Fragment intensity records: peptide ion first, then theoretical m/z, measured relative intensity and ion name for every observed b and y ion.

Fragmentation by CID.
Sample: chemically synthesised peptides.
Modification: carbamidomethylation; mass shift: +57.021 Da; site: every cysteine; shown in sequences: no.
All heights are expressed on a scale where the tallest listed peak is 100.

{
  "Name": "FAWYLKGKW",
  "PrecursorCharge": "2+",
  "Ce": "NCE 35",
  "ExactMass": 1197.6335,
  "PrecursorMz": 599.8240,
  "peaks": [
  {"mz": 205.097, "intensity": 18, "assignment": "y1"},
  {"mz": 219.113, "intensity": 8, "assignment": "b2"},
  {"mz": 316.200, "intensity": 2, "assignment": "y5²⁺"},
  {"mz": 333.192, "intensity": 3, "assignment": "y2"},
  {"mz": 390.214, "intensity": 13, "assignment": "y3"},
  {"mz": 397.732, "intensity": 3, "assignment": "y6²⁺"},
  {"mz": 405.192, "intensity": 17, "assignment": "b3"},
  {"mz": 490.771, "intensity": 100, "assignment": "y7²⁺"},
  {"mz": 497.779, "intensity": 20, "assignment": "b8²⁺"},
  {"mz": 518.309, "intensity": 20, "assignment": "y4"},
  {"mz": 526.290, "intensity": 18, "assignment": "y8²⁺"},
  {"mz": 568.255, "intensity": 14, "assignment": "b4"},
  {"mz": 631.393, "intensity": 29, "assignment": "y5"},
  {"mz": 681.340, "intensity": 14, "assignment": "b5"},
  {"mz": 794.456, "intensity": 45, "assignment": "y6"},
  {"mz": 809.434, "intensity": 6, "assignment": "b6"},
  {"mz": 866.456, "intensity": 6, "assignment": "b7"},
  {"mz": 980.535, "intensity": 23, "assignment": "y7"},
  {"mz": 994.551, "intensity": 59, "assignment": "b8"},
  {"mz": 1051.572, "intensity": 2, "assignment": "y8"}
]
}

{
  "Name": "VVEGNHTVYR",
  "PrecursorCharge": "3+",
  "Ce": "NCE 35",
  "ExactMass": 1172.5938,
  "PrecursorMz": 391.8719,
  "peaks": [
  {"mz": 199.144, "intensity": 12, "assignment": "b2"},
  {"mz": 423.714, "intensity": 8, "assignment": "y7²⁺"},
  {"mz": 488.236, "intensity": 100, "assignment": "y8²⁺"},
  {"mz": 538.298, "intensity": 8, "assignment": "y4"}
]
}

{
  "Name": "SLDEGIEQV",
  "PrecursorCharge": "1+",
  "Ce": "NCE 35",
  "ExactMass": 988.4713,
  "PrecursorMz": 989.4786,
  "peaks": [
  {"mz": 316.150, "intensity": 3, "assignment": "b3"},
  {"mz": 375.187, "intensity": 6, "assignment": "y3"},
  {"mz": 445.193, "intensity": 5, "assignment": "b4"},
  {"mz": 488.271, "intensity": 2, "assignment": "y4"},
  {"mz": 502.214, "intensity": 3, "assignment": "b5"},
  {"mz": 545.293, "intensity": 9, "assignment": "y5"},
  {"mz": 615.298, "intensity": 41, "assignment": "b6"},
  {"mz": 674.336, "intensity": 15, "assignment": "y6"},
  {"mz": 744.341, "intensity": 52, "assignment": "b7"},
  {"mz": 789.362, "intensity": 28, "assignment": "y7"},
  {"mz": 872.400, "intensity": 100, "assignment": "b8"}
]
}